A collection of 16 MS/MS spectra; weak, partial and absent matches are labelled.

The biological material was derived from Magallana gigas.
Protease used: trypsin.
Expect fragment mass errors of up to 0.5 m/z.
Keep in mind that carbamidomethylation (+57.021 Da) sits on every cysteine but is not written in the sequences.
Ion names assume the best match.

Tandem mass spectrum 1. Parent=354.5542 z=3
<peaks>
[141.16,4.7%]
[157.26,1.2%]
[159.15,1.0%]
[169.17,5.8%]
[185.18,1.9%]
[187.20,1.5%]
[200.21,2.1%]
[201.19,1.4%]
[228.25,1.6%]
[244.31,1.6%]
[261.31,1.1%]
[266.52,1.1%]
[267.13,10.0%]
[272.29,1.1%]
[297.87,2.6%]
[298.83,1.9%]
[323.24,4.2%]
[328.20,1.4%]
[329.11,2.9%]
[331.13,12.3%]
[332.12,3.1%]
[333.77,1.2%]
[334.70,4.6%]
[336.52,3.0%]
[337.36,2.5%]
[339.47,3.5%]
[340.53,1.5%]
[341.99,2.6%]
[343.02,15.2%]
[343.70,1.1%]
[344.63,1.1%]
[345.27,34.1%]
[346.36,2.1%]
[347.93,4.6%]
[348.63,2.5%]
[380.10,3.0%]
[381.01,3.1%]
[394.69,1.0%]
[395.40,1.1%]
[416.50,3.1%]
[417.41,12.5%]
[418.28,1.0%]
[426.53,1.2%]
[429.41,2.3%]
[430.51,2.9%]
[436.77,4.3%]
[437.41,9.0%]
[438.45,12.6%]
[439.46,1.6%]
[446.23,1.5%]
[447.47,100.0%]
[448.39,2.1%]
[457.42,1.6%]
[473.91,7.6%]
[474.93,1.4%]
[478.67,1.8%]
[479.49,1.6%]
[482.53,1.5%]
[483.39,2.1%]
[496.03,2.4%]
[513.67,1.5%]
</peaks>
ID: unidentified

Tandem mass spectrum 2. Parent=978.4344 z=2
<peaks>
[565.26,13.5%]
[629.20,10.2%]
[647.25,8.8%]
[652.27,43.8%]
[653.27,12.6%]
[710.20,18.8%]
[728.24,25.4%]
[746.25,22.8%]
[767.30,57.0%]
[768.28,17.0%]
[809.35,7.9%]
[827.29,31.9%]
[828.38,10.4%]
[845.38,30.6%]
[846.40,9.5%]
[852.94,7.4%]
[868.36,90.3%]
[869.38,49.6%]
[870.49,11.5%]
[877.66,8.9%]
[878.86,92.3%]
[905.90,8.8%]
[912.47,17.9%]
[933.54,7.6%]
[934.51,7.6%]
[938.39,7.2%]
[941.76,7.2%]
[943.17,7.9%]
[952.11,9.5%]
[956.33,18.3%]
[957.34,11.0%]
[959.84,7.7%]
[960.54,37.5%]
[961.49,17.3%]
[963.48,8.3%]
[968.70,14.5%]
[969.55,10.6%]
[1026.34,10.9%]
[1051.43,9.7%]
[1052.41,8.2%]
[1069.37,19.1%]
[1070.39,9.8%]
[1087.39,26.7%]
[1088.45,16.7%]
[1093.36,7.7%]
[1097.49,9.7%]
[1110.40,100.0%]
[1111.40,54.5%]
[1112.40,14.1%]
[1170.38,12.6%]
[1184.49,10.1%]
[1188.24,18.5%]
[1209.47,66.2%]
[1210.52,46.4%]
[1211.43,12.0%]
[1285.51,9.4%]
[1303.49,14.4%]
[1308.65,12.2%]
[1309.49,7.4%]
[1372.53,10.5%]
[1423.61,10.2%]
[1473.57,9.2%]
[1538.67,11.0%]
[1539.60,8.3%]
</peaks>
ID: none found

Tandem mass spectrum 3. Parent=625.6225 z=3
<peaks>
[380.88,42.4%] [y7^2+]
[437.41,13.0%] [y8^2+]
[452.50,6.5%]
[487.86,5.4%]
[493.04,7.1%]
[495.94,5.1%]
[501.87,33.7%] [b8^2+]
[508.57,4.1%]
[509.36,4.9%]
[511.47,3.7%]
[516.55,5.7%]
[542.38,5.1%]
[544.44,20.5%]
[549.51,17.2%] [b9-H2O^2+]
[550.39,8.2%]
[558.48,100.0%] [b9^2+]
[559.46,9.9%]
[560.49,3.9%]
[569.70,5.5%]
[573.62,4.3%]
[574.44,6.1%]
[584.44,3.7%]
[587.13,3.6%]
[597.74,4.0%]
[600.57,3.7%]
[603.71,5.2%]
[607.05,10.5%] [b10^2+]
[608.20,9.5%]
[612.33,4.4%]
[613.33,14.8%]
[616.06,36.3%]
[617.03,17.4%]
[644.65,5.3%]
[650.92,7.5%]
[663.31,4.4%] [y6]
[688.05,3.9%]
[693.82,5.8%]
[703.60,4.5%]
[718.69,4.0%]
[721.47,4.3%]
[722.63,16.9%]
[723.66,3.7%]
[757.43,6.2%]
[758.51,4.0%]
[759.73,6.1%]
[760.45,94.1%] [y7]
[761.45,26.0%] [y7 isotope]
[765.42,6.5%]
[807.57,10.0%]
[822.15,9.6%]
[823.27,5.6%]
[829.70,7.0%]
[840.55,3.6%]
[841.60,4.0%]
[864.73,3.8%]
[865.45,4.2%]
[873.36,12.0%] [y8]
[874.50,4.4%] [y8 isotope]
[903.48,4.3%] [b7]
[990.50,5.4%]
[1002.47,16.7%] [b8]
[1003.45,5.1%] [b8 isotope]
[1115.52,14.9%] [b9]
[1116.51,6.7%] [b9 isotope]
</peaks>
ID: SYEHEQEVLPEQGMAK
Certainty: 0.80

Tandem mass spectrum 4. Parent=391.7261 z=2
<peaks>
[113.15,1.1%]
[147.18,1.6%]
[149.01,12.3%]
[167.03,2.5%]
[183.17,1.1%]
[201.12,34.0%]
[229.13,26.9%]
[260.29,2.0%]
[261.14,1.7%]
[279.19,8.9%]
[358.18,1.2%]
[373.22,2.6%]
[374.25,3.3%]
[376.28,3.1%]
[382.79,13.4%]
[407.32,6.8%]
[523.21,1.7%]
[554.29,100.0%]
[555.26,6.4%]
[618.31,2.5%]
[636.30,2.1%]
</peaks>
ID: unknown

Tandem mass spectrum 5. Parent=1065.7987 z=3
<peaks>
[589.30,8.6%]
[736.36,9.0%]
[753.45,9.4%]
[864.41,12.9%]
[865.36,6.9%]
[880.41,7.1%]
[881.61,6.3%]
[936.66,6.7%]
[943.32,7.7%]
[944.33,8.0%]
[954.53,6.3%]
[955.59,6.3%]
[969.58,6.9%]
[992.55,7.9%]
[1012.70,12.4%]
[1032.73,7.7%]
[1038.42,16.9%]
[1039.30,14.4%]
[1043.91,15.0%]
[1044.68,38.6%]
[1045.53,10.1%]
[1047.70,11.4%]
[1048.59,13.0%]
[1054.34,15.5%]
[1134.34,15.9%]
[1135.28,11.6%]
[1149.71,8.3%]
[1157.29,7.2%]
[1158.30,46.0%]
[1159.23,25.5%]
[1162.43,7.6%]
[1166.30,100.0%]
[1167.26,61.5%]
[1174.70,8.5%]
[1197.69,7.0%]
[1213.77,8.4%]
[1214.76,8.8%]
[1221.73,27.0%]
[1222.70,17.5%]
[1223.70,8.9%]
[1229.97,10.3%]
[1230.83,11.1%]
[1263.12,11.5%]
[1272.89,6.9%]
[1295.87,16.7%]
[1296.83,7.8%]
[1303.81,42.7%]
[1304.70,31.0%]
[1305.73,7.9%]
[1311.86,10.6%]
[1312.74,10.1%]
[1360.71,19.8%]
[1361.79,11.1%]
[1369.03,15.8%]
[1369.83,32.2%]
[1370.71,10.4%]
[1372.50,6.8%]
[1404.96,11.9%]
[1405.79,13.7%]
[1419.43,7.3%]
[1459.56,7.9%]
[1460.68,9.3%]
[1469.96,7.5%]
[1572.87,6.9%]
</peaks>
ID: not identified

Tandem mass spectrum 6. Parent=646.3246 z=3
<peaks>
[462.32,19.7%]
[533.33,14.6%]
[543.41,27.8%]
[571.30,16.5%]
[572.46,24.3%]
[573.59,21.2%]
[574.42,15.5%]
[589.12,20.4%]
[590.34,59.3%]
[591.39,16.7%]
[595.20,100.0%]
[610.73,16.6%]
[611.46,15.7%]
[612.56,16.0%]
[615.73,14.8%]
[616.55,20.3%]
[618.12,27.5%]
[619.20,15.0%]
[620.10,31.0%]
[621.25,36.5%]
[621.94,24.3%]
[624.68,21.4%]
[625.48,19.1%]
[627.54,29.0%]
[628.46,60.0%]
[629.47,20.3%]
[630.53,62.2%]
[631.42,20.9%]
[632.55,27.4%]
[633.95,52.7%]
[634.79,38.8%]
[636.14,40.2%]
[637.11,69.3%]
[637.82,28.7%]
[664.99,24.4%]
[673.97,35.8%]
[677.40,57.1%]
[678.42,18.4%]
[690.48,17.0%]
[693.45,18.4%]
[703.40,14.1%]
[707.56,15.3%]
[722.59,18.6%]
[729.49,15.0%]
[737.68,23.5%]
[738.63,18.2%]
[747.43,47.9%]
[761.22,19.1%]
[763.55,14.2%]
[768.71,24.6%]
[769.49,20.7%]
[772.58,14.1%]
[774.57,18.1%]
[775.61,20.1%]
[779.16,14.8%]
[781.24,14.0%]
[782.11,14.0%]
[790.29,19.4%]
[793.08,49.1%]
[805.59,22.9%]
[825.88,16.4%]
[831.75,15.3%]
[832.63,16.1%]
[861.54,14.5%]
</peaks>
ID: no peptide assigned

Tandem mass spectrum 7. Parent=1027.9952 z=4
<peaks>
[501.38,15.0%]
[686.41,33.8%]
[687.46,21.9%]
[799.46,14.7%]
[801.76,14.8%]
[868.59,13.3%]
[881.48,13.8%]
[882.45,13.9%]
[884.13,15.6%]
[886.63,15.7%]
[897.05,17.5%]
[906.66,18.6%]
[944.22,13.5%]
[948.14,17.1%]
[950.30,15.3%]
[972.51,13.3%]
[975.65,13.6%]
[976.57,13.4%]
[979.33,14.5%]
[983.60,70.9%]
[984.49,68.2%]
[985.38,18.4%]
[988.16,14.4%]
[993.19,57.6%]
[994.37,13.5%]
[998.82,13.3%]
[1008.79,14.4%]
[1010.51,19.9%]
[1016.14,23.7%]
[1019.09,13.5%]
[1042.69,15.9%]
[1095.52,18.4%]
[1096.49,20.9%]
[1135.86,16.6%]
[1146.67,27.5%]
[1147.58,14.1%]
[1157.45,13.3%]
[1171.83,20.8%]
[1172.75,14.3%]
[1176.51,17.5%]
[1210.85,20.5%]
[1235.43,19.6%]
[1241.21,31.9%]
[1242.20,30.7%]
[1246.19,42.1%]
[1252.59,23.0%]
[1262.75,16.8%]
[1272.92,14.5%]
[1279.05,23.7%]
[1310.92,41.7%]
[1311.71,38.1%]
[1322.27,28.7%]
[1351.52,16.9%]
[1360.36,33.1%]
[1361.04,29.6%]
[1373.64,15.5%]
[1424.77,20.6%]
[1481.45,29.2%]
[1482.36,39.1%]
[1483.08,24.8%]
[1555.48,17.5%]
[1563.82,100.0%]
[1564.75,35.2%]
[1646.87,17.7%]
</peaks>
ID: no reliable match

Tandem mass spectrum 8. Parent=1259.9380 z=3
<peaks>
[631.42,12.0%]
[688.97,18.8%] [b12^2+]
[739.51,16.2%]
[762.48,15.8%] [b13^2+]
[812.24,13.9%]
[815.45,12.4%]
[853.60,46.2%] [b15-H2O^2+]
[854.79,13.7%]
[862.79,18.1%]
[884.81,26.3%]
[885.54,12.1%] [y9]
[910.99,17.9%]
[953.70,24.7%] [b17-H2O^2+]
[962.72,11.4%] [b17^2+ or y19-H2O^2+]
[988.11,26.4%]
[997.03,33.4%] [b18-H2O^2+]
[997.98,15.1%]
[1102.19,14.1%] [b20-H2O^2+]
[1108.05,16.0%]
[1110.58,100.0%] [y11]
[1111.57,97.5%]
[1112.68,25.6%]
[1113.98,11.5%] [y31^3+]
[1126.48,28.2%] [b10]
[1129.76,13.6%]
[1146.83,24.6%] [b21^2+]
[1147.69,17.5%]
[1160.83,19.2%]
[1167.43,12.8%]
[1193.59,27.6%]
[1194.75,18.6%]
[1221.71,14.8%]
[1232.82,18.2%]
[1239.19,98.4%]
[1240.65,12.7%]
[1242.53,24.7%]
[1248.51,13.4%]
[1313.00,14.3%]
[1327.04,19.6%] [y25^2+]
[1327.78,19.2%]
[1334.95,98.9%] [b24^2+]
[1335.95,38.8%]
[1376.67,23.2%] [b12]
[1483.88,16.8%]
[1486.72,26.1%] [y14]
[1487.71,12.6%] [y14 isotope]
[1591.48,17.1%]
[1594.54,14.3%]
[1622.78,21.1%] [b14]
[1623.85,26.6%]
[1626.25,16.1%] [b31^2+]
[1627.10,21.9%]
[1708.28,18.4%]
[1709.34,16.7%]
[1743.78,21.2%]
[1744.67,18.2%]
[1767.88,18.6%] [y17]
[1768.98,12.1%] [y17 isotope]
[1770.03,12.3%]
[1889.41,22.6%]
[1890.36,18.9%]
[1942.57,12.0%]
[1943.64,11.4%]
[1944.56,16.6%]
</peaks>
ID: [-17.0265]-QMPVHYGSQDLHFVTISSPLATQM[+15.9949]PQASGAAYAFK
Certainty: 0.90
Mods: cyclisation to pyroglutamate on the N-terminus and oxidation on M24
Matched intensity: 39%
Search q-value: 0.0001

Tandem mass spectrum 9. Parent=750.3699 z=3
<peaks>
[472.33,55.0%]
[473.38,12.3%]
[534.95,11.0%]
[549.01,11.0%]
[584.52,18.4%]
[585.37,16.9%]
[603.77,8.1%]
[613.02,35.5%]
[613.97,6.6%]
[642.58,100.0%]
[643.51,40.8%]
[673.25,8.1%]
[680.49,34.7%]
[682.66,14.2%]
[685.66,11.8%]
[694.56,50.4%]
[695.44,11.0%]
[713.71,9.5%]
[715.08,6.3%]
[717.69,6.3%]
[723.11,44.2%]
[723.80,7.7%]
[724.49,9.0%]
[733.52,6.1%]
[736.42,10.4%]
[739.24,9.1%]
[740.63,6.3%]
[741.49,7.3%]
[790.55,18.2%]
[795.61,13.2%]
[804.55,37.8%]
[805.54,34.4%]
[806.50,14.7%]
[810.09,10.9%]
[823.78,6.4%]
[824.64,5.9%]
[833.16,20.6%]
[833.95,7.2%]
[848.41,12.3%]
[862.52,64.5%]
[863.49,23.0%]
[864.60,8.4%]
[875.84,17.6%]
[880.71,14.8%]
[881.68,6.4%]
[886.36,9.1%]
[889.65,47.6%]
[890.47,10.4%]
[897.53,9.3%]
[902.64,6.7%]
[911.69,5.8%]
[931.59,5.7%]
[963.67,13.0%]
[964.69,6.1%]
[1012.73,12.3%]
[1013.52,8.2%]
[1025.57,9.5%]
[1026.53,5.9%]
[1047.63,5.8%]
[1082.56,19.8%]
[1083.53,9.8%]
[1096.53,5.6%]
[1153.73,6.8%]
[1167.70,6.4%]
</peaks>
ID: unknown

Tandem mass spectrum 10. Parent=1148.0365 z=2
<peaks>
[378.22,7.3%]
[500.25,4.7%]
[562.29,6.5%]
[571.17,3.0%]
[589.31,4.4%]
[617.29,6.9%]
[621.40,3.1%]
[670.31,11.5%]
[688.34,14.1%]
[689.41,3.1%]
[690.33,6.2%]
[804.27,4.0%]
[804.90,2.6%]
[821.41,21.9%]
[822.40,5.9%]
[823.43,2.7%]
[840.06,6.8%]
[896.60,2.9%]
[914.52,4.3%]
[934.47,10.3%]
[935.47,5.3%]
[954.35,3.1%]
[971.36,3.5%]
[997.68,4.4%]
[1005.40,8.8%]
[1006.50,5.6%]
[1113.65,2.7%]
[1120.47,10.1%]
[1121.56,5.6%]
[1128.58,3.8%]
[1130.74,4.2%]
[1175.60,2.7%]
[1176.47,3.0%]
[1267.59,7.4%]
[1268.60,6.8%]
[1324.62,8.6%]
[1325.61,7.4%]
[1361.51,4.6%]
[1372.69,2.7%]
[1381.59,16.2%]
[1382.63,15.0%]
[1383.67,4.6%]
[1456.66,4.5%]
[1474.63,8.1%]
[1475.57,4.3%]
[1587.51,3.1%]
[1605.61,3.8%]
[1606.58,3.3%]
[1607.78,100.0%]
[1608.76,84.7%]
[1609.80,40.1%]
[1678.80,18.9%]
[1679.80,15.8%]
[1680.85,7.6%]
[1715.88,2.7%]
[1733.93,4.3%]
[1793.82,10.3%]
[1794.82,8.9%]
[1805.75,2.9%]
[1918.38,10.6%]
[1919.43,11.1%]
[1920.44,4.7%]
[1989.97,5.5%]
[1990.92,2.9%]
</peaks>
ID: not identified

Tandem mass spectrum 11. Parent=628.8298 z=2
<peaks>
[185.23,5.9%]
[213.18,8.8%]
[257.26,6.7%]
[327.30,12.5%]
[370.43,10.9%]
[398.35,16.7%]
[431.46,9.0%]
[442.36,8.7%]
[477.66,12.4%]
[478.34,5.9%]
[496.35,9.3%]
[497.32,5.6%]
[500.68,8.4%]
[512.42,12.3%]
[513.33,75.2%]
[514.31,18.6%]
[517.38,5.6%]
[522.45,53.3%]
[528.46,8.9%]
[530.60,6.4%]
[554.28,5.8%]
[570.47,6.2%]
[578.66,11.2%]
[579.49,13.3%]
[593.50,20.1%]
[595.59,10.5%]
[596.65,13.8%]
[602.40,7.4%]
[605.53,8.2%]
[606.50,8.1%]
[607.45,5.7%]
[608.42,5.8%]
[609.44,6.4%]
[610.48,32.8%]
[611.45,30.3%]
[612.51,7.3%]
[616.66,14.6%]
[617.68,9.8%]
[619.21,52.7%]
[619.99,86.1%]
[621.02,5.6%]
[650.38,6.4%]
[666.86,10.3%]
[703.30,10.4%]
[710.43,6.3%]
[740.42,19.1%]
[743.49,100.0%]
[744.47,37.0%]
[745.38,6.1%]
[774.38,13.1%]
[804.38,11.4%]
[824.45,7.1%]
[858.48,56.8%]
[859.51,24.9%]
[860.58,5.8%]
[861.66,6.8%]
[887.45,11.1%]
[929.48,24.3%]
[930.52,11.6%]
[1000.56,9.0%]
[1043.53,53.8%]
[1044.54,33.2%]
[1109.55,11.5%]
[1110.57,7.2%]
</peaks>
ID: no peptide assigned

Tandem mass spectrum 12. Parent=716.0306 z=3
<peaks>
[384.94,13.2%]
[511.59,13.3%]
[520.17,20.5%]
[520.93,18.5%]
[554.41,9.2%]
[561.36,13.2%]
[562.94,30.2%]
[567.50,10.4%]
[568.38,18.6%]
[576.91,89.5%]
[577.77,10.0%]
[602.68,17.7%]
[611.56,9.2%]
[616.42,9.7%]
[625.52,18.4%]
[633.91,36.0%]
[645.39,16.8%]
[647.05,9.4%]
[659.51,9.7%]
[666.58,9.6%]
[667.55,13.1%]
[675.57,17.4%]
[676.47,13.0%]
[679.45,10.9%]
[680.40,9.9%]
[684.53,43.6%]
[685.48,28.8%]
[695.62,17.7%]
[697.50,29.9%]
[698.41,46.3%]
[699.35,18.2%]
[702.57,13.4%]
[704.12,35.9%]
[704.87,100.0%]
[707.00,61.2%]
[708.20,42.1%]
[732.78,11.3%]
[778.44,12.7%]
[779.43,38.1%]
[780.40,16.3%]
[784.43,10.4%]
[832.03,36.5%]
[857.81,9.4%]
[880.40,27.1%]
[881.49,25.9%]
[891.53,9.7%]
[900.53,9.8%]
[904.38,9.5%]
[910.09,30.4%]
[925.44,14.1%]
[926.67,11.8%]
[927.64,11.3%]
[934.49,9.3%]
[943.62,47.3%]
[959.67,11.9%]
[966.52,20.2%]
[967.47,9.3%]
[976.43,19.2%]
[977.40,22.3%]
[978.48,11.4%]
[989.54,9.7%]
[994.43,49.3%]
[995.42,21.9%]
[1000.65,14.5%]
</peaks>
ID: no confident match

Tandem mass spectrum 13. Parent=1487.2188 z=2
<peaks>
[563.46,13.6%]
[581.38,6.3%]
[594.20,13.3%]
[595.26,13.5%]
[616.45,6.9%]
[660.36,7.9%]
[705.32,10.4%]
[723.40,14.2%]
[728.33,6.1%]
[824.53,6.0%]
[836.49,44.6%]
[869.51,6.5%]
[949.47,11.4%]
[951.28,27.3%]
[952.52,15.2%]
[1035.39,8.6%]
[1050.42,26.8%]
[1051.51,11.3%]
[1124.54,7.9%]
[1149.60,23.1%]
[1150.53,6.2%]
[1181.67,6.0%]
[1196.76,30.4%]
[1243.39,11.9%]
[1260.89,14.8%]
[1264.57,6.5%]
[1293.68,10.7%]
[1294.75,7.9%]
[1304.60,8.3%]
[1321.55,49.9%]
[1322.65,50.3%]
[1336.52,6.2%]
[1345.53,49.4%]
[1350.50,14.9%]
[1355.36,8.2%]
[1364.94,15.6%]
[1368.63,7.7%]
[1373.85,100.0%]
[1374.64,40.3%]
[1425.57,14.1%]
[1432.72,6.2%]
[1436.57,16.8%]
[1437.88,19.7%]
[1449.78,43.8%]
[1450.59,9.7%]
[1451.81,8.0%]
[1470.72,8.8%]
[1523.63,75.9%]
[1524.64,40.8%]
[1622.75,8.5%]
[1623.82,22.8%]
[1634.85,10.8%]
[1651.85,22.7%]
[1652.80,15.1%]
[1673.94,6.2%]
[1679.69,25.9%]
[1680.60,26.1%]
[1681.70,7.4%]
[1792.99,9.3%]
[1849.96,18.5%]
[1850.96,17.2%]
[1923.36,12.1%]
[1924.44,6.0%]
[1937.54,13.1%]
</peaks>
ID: unidentified

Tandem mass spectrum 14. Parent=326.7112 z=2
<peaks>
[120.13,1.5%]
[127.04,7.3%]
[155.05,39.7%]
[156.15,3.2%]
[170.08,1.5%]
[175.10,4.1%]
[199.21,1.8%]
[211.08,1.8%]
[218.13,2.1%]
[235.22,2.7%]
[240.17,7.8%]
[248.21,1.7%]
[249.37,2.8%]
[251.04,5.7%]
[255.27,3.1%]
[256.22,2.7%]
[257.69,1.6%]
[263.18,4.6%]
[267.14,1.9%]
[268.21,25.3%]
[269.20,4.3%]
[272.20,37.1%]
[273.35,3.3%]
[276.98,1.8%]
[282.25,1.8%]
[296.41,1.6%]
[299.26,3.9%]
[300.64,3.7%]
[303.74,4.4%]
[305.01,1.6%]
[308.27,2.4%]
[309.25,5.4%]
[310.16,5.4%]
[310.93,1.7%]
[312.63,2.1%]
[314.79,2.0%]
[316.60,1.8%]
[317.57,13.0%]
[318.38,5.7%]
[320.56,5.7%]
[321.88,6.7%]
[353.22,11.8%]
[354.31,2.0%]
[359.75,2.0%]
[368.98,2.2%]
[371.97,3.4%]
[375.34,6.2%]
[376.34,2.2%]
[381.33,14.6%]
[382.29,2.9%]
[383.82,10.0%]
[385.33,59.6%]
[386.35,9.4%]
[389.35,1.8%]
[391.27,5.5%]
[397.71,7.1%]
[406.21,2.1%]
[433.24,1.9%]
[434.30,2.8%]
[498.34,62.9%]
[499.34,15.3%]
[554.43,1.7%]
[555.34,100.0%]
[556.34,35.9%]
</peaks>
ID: no peptide assigned

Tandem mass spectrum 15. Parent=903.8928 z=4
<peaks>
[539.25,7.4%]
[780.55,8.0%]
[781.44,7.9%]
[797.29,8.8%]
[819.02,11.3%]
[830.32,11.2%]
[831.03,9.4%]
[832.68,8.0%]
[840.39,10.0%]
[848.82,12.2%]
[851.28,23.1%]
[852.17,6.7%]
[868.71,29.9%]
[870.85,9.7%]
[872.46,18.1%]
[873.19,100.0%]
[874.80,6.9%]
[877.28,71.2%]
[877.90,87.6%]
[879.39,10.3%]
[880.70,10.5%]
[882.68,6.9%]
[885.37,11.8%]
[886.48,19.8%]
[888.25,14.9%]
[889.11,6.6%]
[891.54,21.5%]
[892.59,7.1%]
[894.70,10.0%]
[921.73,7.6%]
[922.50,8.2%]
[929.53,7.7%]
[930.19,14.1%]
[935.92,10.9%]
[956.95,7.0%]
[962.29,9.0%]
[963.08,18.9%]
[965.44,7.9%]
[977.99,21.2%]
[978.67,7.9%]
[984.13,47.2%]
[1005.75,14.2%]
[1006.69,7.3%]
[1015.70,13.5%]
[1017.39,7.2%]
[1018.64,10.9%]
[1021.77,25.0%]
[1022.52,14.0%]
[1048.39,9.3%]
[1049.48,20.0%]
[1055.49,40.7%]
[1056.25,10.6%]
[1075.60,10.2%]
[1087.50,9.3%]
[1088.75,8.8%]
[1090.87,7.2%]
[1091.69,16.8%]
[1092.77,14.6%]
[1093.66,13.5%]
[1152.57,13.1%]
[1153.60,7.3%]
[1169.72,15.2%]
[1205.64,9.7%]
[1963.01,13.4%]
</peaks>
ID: unknown

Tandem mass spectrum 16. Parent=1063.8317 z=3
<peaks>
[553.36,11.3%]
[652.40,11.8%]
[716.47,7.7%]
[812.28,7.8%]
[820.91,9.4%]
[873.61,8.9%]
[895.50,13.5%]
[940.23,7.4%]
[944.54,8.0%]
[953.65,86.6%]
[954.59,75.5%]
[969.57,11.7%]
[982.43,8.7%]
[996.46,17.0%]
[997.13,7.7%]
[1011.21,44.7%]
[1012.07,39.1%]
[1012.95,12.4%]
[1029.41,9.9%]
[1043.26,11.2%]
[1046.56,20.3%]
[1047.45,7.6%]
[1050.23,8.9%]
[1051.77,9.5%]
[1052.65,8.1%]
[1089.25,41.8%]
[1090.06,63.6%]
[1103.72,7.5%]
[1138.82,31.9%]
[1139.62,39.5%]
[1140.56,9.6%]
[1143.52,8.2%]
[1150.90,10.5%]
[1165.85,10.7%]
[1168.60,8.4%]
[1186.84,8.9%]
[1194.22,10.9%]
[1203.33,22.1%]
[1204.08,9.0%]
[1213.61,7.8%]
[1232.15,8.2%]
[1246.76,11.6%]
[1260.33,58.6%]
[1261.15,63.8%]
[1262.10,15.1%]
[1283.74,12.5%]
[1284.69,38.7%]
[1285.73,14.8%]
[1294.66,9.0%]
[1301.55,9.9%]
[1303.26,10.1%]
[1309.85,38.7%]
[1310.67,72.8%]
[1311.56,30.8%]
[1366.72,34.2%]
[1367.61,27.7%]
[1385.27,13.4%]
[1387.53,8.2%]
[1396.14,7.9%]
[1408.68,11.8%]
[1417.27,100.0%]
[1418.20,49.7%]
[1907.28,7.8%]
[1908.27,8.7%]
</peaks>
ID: unknown